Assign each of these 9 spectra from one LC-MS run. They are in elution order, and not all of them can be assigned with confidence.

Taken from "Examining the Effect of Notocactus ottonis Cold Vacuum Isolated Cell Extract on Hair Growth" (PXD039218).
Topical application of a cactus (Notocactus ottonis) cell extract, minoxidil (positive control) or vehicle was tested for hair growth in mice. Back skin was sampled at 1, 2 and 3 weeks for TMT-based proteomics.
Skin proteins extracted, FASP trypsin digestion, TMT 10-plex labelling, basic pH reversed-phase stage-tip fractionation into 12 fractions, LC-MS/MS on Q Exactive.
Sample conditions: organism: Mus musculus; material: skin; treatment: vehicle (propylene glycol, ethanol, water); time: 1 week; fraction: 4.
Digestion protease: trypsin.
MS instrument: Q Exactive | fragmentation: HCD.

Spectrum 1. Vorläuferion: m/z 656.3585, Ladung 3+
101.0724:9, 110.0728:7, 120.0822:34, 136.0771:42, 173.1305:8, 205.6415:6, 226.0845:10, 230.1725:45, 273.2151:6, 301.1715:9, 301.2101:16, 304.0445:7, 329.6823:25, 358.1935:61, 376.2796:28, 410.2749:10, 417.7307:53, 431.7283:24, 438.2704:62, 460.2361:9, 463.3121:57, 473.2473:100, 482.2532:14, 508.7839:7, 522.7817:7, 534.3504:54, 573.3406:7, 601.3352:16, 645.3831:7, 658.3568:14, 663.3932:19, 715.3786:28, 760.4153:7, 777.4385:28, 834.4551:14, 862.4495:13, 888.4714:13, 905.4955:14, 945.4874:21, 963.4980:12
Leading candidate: [+229.1629]-AHYGGFTVQNEASK[+229.1629], 99%
Share of listed intensity explained: 89%
Peak labels:
  376.2796 y1
  463.3121 y2
  534.3504 y3
  663.3932 y4
  777.4385 y5
  905.4955 y6
  301.2101 b1
  438.2704 b2
  601.3352 b3
  301.1715 b3^2+
  658.3568 b4
  329.6823 b4^2+
  715.3786 b5
  358.1935 b5^2+
  862.4495 b6
  431.7283 b6^2+
  963.4980 b7
  482.2532 b7^2+
  645.3831 y4-H2O
  760.4153 y5-NH3
  888.4714 y6-NH3
  945.4874 b7-H2O
  473.2473 b7-H2O^2+
  522.7817 b8-H2O^2+
  273.2151 a1
  410.2749 a2
  573.3406 a3
  834.4551 a6
  101.0724 Q immonium
  110.0728 H immonium
  120.0822 F immonium
  136.0771 Y immonium
  230.1725 tag ion

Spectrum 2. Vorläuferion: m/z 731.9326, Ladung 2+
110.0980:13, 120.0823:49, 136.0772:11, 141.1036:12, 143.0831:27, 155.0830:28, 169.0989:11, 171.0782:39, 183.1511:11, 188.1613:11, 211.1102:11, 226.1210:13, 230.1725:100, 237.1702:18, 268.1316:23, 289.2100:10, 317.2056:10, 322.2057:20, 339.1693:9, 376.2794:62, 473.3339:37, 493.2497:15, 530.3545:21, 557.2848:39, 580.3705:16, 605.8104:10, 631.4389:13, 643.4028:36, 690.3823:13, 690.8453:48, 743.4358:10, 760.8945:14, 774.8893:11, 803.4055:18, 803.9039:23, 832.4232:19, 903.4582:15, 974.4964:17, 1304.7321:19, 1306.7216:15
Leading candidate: [+229.1629]-STGGWNAALK[+229.1629], 99%
Share of listed intensity explained: 27%
Peak labels:
  376.2794 y1
  631.4389 y4
  317.2056 b1
  832.4232 b6
  903.4582 b7
  974.4964 b8
  289.2100 a1
  230.1725 tag ion

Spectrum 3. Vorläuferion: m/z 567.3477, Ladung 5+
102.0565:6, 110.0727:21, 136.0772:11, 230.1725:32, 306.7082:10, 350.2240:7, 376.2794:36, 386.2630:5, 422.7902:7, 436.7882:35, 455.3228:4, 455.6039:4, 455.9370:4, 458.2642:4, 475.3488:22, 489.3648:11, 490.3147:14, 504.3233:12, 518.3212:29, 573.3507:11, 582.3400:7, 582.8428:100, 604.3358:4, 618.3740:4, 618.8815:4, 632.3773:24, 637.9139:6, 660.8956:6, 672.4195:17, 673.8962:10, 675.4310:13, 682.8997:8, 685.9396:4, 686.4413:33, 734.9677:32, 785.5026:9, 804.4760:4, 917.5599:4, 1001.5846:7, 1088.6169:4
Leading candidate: [+229.1629]-VK[+229.1629]GEYEVTPPK[+229.1629]LEGELK[+229.1629], 99%
Share of listed intensity explained: 70%
Peak labels:
  376.2794 y1
  489.3648 y2
  675.4310 y4
  804.4760 y5
  917.5599 y6
  637.9139 y7^2+
  686.4413 y8^2+
  734.9677 y9^2+
  490.3147 y9^3+
  436.7882 b4^2+
  518.3212 b5^2+
  582.8428 b6^2+
  632.3773 b7^2+
  682.8997 b8^2+
  673.8962 b8-H2O^2+
  455.3228 PK[+229.1629] internal
  102.0565 E immonium
  136.0772 Y immonium
  230.1725 tag ion

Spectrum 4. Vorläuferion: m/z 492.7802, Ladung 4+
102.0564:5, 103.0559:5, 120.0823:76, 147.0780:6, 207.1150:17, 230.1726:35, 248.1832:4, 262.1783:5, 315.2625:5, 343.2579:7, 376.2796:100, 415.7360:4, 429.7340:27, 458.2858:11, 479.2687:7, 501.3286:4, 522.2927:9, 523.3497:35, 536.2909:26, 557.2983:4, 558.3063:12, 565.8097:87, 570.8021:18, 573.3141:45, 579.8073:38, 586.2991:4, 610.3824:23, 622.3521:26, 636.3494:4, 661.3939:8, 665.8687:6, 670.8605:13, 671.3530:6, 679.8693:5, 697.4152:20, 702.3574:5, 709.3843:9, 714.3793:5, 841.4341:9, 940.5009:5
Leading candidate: [+229.1629]-LDDERVNSLSSFK[+229.1629], 99%
Share of listed intensity explained: 72%
Peak labels:
  376.2796 y1
  523.3497 y2
  262.1783 y2^2+
  610.3824 y3
  697.4152 y4
  343.2579 b1
  458.2858 b2
  573.3141 b3
  702.3574 b4
  429.7340 b5^2+
  479.2687 b6^2+
  536.2909 b7^2+
  579.8073 b8^2+
  636.3494 b9^2+
  679.8693 b10^2+
  841.4341 b5-NH3
  940.5009 b6-NH3
  570.8021 b8-H2O^2+
  670.8605 b10-H2O^2+
  671.3530 b10-NH3^2+
  714.3793 b11-H2O^2+
  315.2625 a1
  102.0564 E immonium
  120.0823 F immonium
  230.1726 tag ion

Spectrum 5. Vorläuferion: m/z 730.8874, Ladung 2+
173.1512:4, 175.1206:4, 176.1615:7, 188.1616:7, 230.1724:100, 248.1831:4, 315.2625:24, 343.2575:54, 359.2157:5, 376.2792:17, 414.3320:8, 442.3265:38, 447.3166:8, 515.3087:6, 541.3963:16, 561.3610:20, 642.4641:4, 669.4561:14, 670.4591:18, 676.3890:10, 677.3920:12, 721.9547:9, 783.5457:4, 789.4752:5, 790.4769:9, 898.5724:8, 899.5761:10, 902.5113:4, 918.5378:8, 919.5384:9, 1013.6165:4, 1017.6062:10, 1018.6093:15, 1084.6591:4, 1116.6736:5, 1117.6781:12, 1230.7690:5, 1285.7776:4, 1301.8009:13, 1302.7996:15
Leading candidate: [+229.1629]-EIIC[+57.0215]SWNPGR, 60%; else another sequence or form, 40%
Peak labels:
  175.1206 y1
  359.2157 b1
  230.1724 tag ion

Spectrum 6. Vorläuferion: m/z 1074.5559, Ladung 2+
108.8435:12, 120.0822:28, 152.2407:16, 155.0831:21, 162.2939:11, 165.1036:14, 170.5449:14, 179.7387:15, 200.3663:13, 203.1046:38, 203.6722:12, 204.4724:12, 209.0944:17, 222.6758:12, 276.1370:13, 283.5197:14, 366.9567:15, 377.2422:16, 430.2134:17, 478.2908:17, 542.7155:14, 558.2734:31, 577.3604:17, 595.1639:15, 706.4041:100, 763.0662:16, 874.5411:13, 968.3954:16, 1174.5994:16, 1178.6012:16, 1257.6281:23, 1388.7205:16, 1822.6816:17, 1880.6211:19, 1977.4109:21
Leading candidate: [+229.1629]-FTVEPENQTIPGFQQPS, 90%
Share of listed intensity explained: 47%
Peak labels:
  203.1046 y2
  377.2422 b1
  478.2908 b2
  577.3604 b3
  706.4041 b4
  1174.5994 b8
  155.0831 PG internal
  276.1370 FQ internal
  430.2134 PGFQ internal
  558.2734 PGFQQ internal
  120.0822 F immonium

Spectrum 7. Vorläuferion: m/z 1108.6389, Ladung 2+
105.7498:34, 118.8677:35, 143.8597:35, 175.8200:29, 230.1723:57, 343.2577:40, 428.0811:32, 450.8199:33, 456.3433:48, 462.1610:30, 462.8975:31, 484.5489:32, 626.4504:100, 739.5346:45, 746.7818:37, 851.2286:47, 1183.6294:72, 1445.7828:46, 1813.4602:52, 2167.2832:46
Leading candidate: [+229.1629]-LIVALMYPPYSYEAK[+229.1629], 90%
Share of listed intensity explained: 41%
Peak labels:
  1183.6294 y8
  343.2577 b1
  456.3433 b2
  626.4504 b4
  739.5346 b5
  230.1723 tag ion

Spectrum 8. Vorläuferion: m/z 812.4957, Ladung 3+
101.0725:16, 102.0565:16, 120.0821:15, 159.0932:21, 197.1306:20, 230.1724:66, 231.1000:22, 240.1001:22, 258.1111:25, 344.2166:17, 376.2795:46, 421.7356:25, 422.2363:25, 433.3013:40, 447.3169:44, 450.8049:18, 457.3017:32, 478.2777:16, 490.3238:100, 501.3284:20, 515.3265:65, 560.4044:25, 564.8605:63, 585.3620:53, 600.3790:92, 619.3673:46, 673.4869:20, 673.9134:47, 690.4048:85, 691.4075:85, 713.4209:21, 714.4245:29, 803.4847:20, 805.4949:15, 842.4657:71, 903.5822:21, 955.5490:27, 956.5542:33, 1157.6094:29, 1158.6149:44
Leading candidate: [+229.1629]-LK[+229.1629]AEEVAFWTELLAK[+229.1629], 99%
Share of listed intensity explained: 37%
Peak labels:
  376.2795 y1
  447.3169 y2
  560.4044 y3
  673.4869 y4
  903.5822 y6
  450.8049 b4^2+
  515.3265 b5^2+
  564.8605 b6^2+
  600.3790 b7^2+
  673.9134 b8^2+
  102.0565 E immonium
  120.0821 F immonium
  159.0932 W immonium
  230.1724 tag ion
Apparently also in the isolation window: [+229.1629]-NLQQEISDLTEQIAEGGK[+229.1629] (3+), giving y2 433.3013, b2 457.3017, y3 490.3238, b3 585.3620, y4 619.3673, y5 690.4048, b4 713.4209, y6 803.4847, b5 842.4657, b6 955.5490, b8 1157.6094

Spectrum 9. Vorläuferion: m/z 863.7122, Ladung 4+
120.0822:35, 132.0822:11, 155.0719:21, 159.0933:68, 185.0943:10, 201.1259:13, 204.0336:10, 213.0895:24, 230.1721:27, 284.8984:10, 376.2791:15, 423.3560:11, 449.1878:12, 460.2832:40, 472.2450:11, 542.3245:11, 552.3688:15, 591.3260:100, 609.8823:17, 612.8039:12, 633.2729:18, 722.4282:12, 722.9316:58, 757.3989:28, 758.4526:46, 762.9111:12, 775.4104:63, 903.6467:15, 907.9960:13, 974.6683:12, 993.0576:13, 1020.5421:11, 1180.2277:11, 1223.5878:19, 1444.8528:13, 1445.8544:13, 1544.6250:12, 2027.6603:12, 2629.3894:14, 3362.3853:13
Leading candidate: [+229.1629]-MVMPSWFDLMGLSPDAPEDEAGIK[+229.1629]K[+229.1629], 99%
Share of listed intensity explained: 75%
Peak labels:
  376.2791 y1
  903.6467 y4
  552.3688 y6^2+
  609.8823 y7^2+
  1444.8528 y9
  722.9316 y9^2+
  758.4526 y10^2+
  993.0576 y15^2+
  460.2832 b2
  591.3260 b3
  775.4104 b5
  1223.5878 b8
  757.3989 b5-H2O
  185.0943 PS internal
  201.1259 LS internal
  213.0895 PD internal
  449.1878 WFD internal
  633.2729 PSWFD internal
  120.0822 F immonium
  159.0933 W immonium
  230.1721 tag ion
  1445.8544 y9 13C